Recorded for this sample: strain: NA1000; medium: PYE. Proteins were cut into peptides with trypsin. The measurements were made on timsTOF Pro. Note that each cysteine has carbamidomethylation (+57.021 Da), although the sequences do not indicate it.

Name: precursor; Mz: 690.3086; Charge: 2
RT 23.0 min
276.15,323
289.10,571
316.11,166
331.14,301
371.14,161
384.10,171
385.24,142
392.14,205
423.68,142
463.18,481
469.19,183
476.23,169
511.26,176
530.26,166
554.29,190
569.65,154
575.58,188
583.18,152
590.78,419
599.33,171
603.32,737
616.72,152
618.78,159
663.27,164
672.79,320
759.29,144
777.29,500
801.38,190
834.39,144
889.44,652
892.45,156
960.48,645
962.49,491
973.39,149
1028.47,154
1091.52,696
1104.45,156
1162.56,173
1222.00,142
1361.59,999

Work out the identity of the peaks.
276.15 = y2 +KE; 603.32 = y5 +PVM; 889.44 = y8 +AQS; 960.48 = y9 +A; 1091.52 = y10 +M; 1162.56 = y11 +A; 289.10 = b3 +CGA; 777.29 = b8; 1104.45 = b11 +PVM; 801.38 = y7-NH3; 759.29 = b8-H2O

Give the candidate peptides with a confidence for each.
CGAMAAQSPVMKE
Certainty: 99%

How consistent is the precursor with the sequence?
The error is -1.2 ppm relative to the theoretical m/z of 690.3094.

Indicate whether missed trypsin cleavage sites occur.
1 (after K12).

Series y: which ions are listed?
y2, y5, y8, y9, y10 and y11.